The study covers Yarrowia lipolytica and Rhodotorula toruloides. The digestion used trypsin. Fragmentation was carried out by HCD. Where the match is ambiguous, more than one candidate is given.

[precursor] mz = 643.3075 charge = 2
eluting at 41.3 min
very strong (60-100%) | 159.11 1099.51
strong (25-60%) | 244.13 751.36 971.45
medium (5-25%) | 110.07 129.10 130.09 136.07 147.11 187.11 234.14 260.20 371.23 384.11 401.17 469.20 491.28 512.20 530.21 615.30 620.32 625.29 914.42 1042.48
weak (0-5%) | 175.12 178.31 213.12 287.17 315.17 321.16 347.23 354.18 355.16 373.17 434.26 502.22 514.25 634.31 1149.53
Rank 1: SVGAGYMEGSLSK
Posterior probability: 99%
Modifications: none
Molecular formula: C54H88N14O20S
Calculated mass: 1284.6020 Da
Mass error: -1.2 ppm
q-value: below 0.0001
Source protein: Putative chloride channel protein k (FGENESH: predicted gene_7.152, A0A0K3CL26)
Residues: 119-131
Observed mass: 1284.600 Da
Specificity: one end was not made by the enzyme
Annotation:
147.11 → y1
234.14 → y2
347.23 → y3
434.26 → y4
491.28 → y5
620.32 → y6
751.36 → y7
914.42 → y8
971.45 → y9
1042.48 → y10
1099.51 → y11
187.11 → b2
244.13 → b3
315.17 → b4
129.10 → y1-H2O
130.09 → y1-NH3
354.18 → b5-H2O
159.11 → a2
287.17 → a4
136.07 → Imm-Y